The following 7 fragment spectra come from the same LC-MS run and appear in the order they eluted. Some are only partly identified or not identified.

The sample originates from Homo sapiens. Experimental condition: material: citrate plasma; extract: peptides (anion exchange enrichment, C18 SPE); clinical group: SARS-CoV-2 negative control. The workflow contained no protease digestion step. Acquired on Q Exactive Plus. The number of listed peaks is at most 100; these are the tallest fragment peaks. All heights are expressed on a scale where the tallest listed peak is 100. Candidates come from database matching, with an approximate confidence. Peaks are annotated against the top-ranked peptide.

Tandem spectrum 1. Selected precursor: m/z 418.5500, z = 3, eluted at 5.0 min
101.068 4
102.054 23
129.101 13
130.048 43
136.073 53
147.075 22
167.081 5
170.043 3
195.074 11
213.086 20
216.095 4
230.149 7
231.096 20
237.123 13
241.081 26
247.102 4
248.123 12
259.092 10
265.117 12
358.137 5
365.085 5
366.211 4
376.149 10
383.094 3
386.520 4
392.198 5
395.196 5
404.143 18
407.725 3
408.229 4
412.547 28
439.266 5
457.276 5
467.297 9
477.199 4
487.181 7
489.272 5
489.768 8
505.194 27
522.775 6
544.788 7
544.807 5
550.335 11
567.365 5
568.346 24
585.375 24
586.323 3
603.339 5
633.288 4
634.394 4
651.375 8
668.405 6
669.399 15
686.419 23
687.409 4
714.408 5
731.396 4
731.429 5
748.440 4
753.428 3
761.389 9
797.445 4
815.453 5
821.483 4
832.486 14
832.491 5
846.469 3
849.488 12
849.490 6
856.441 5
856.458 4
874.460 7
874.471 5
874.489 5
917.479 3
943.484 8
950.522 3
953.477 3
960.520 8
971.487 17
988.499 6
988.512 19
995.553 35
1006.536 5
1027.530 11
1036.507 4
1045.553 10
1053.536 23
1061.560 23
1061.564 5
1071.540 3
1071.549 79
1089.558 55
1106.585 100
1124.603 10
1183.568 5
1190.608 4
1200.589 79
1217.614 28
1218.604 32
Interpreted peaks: -
What it could be: not identified
Neutral mass: 1252.628 Da

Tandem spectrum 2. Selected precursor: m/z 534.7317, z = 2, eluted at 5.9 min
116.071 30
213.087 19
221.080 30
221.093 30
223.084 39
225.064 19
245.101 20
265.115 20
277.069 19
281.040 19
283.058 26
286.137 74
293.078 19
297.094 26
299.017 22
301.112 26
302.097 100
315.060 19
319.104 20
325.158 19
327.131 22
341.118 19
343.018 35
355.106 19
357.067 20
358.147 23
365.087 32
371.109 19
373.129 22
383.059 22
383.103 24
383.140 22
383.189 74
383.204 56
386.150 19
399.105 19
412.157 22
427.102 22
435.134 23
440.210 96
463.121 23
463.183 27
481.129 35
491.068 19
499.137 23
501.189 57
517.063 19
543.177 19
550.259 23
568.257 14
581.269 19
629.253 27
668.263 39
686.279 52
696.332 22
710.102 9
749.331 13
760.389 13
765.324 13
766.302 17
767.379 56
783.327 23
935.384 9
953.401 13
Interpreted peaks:
b3: 302.097
b4: 373.129
y5: 383.204
b6: 501.189
b8: 629.253
b9-H2O: 668.263
b9: 686.279
y10: 696.332
b10-H2O: 765.324
y11: 767.379
b10: 783.327
What it could be: {"ADDAGAAGGPGGPG-(-0.98)": "90%"}
From protein: Small ribosomal subunit protein uS5 (RPS2, P15880)
Neutral mass: 1067.449 Da

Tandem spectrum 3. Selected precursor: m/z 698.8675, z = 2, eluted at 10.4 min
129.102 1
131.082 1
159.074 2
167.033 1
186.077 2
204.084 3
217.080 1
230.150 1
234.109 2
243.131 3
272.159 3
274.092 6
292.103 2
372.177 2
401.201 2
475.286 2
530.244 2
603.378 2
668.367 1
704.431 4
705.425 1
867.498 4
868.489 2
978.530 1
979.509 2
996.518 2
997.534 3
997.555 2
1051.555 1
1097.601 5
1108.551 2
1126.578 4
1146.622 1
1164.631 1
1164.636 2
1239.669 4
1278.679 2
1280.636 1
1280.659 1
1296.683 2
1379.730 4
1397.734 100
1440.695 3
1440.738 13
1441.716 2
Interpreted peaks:
a2: 131.082
b2: 159.074
y2-NH3: 217.080
y2: 234.109
b3: 272.159
b4: 401.201
y4: 475.286
b5: 530.244
y5: 603.378
y6: 704.431
y7: 867.498
y8-H2O: 978.530
y8-NH3: 979.509
y8: 996.518
y9-NH3: 1108.551
b10-NH3: 1146.622
What it could be: {"SALEEYTKKLNT": "99%"}
From protein: Apolipoprotein A-I (APOA1, P02647)
Neutral mass: 1395.720 Da

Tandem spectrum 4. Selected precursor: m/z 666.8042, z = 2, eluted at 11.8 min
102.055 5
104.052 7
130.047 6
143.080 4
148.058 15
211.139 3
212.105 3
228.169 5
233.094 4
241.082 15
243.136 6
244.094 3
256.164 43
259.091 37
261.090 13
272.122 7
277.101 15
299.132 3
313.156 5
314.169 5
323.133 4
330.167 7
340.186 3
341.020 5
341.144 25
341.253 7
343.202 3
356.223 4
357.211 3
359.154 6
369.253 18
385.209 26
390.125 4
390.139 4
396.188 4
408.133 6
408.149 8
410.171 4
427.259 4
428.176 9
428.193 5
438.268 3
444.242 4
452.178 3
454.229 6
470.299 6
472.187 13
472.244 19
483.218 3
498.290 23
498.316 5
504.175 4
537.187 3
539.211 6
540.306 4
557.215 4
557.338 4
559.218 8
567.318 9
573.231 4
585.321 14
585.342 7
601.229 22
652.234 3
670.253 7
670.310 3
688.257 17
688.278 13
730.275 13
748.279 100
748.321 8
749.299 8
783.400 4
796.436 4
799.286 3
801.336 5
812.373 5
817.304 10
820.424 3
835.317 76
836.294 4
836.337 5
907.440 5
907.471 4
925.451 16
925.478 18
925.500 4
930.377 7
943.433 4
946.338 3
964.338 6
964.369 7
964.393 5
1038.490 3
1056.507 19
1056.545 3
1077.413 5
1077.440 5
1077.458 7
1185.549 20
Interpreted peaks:
imm. E: 102.055
imm. M: 104.052
b2: 143.080
y1: 148.058
internal PGG: 212.105
a3: 228.169
internal EM-CO: 233.094
internal IE: 243.136
internal GGE: 244.094
b3: 256.164
y2-H2O: 259.091
internal EM: 261.090
y2: 277.101
internal IES: 330.167
internal PGGE: 341.144
a4: 341.253
b4: 369.253
y3-H2O: 390.139
y3: 408.149
internal AIIE: 427.259
a5: 470.299
internal PGGEM: 472.187
b5: 498.290
y4: 537.187
b6-H2O: 567.318
b6: 585.321
internal PGGEME: 601.229
y7-H2O: 730.275
y7: 748.279
b9: 796.436
y8-H2O: 817.304
y8: 835.317
b10-H2O: 907.440
b10: 925.451
y9-H2O: 946.338
y9: 964.369
b11-H2O: 1038.490
b11: 1056.507
y10: 1077.440
b12: 1185.549
What it could be: {"AAIIESPGGEMEE": "99%"}
Neutral mass: 1331.594 Da

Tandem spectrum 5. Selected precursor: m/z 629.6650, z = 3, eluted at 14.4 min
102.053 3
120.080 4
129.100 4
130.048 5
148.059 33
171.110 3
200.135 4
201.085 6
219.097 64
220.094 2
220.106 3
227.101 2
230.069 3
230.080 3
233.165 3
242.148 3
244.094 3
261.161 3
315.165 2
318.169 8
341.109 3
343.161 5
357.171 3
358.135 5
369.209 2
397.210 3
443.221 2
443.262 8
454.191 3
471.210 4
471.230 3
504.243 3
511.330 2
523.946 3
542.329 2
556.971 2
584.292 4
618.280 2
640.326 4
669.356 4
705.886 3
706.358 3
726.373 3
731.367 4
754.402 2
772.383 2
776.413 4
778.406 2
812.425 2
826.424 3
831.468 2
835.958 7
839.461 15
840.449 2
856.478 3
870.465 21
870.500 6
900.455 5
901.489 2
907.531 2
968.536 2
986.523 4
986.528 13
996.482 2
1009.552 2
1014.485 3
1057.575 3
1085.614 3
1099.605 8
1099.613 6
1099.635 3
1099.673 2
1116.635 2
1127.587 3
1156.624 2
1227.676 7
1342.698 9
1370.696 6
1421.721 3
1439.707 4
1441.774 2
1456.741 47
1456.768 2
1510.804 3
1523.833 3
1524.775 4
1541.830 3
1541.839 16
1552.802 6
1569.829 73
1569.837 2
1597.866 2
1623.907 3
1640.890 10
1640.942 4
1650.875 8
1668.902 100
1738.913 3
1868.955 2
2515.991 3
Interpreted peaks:
imm. F: 120.080
y1-H2O: 130.048
y1: 148.059
b2: 200.135
y2-H2O: 201.085
y2: 219.097
internal PE: 227.101
internal LF-CO: 233.165
internal LQ: 242.148
internal QD: 244.094
internal LF: 261.161
y3: 318.169
internal DNI: 343.161
internal QDN: 358.135
internal PEGL: 397.210
b4: 443.262
internal FLQD: 504.243
b6: 669.356
b7: 726.373
b14-H2O 2+: 776.413
b15-NH3 2+: 826.424
b8: 839.461
b16 2+: 870.465
b9-H2O: 968.536
b9: 986.528
b10: 1099.613
b11: 1227.676
b12: 1342.698
b13-NH3: 1439.707
b13: 1456.741
a14: 1541.830
b14-NH3: 1552.802
b14: 1569.829
a15: 1640.890
b15-H2O: 1650.875
b15: 1668.902
What it could be: {"AKKDPEGLFLQDNIVAE": "99%"}
From protein: Retinol-binding protein 4 (RBP4, P02753)
Neutral mass: 1885.973 Da

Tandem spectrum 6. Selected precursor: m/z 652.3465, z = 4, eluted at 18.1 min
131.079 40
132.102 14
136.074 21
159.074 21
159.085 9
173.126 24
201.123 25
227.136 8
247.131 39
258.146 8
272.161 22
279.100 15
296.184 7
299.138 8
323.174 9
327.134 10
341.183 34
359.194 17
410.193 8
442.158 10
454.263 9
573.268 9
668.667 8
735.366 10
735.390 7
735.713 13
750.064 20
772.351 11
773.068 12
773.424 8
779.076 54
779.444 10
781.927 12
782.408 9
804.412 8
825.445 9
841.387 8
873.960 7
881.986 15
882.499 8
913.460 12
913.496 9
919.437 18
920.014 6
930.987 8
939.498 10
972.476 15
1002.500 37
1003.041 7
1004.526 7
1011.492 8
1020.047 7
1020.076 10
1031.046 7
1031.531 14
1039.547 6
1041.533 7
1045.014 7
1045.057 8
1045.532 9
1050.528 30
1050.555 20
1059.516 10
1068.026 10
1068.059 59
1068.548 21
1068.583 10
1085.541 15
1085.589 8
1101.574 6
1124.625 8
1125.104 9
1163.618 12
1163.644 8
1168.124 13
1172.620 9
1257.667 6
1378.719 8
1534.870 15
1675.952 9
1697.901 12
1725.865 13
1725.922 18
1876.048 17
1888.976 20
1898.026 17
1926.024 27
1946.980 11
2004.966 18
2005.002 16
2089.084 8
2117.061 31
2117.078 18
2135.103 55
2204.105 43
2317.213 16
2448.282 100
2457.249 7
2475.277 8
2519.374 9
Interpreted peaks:
a2: 131.079
y1: 132.102
imm. Y: 136.074
b2: 159.074
internal LS: 201.123
y2: 247.131
internal SLG: 258.146
b3: 272.161
internal YD: 279.100
internal YY-CO: 299.138
internal YY: 327.134
b4-H2O: 341.183
b4: 359.194
y3: 410.193
b5-H2O: 454.263
y19 3+: 750.064
y20 3+: 779.076
y7: 913.460
y15-NH3 2+: 930.987
y15 2+: 939.498
y17 2+: 1039.547
y8: 1050.528
y18-NH3 2+: 1059.516
y18 2+: 1068.059
y9: 1163.618
y20 2+: 1168.124
y18-H2O: 2117.078
y18: 2135.103
y20-H2O: 2317.213
y21: 2448.282
b22-H2O: 2457.249
b22: 2475.277
y22: 2519.374
What it could be: {"SALSLGAEQRTESIIHRALYYDL": "99%"}
From protein: Pigment epithelium-derived factor (SERPINF1, P36955)
Neutral mass: 2605.357 Da

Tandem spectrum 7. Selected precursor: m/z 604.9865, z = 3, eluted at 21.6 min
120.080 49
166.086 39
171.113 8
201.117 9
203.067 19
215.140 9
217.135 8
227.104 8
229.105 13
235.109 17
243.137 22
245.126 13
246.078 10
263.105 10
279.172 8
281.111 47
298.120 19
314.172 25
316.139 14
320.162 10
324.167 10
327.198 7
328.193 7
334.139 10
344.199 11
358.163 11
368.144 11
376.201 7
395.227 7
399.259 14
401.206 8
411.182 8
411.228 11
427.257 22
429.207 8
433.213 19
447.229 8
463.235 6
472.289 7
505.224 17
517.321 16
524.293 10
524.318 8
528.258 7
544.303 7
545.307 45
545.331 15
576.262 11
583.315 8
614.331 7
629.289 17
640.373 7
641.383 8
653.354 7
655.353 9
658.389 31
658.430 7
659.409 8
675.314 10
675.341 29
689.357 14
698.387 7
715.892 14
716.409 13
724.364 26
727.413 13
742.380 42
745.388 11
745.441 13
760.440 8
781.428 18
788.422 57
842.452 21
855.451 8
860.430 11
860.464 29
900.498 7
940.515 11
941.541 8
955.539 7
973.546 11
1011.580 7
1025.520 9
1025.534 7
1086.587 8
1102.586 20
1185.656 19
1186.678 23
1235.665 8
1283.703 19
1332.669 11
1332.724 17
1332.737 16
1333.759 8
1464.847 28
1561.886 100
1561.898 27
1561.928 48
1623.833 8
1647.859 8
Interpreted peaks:
imm. F: 120.080
y1: 166.086
b2: 171.113
y2-H2O: 263.105
y2: 281.111
internal TAF: 320.162
internal AFD: 334.139
internal DLE: 358.163
y3: 368.144
b4: 433.213
internal AFDL: 447.229
internal PKTAF: 545.307
b6: 675.341
b7: 788.422
y9: 1025.534
b11: 1185.656
b12: 1332.724
b15: 1647.859
What it could be: {"VAFDLEIPKTAFISDF": "99%"}
From protein: Inter-alpha-trypsin inhibitor heavy chain H1 (ITIH1, P19827)
Neutral mass: 1811.938 Da